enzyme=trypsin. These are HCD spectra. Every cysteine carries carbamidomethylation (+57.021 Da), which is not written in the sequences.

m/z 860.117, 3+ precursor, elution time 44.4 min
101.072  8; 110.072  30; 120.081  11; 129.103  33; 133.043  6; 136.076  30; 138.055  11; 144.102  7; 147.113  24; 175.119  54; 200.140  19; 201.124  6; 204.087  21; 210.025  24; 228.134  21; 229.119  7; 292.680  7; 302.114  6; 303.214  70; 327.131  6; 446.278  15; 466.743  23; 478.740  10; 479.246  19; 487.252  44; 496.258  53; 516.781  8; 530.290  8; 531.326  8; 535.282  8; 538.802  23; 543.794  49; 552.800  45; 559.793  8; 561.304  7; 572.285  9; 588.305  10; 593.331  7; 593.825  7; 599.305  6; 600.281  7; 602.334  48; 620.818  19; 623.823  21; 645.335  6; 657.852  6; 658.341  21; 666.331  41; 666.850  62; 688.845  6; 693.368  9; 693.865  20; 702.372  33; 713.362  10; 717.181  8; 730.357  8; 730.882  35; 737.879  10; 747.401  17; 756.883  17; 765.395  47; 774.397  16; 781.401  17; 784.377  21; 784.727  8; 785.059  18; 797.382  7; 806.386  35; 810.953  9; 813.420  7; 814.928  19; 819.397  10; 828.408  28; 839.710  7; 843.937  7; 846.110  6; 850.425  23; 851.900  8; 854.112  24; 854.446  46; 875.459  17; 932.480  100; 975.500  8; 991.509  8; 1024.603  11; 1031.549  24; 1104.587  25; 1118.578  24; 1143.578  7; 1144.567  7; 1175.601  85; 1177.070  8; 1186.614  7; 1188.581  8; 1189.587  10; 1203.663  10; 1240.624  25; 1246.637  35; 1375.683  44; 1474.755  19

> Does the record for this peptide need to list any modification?
Yes. To report: deamidation on N22.

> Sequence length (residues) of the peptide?
Residues: 24.

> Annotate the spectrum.
m/z 175.119: y1
m/z 303.214: y2
m/z 531.326: y4
m/z 747.401: y6
m/z 875.459: y7
m/z 932.480: y8
m/z 466.743: y8^2+
m/z 1031.549: y9
m/z 1118.578: y10
m/z 559.793: y10^2+
m/z 1175.601: y11
m/z 588.305: y11^2+
m/z 1246.637: y12
m/z 623.823: y12^2+
m/z 1375.683: y13
m/z 1474.755: y14
m/z 737.879: y14^2+
m/z 479.246: b4
m/z 991.509: b9
m/z 496.258: b9^2+
m/z 1104.587: b10
m/z 552.800: b10^2+
m/z 1203.663: b11
m/z 602.334: b11^2+
m/z 666.850: b12^2+
m/z 702.372: b13^2+
m/z 730.882: b14^2+
m/z 774.397: b15^2+
m/z 487.252: b9-H2O^2+
m/z 543.794: b10-H2O^2+
m/z 593.331: b11-H2O^2+
m/z 593.825: b11-NH3^2+
m/z 657.852: b12-H2O^2+
m/z 658.341: b12-NH3^2+
m/z 693.368: b13-H2O^2+
m/z 693.865: b13-NH3^2+
m/z 765.395: b15-H2O^2+
m/z 814.928: b16-H2O^2+
m/z 843.937: b17-NH3^2+
m/z 101.072: a1
m/z 854.112: precursor-H2O^3+
m/z 854.446: precursor-NH3^3+
m/z 201.124: internal LS
m/z 229.119: internal VE
m/z 110.072: imm(H)

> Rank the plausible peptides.
QGHRPLSQSIVEAGSVGQTDLN[Deamidated]KR (confident, 99%)

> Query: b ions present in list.
b4, b9, b10, b11, b12, b13, b14 and b15.

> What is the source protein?
Paralemmin-3 (PALM3, A6NDB9), residues 118 to 141.

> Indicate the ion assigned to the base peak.
The peak at m/z 932.480 is y8: the last 8 residues (GQTDLNKR), charge 1+.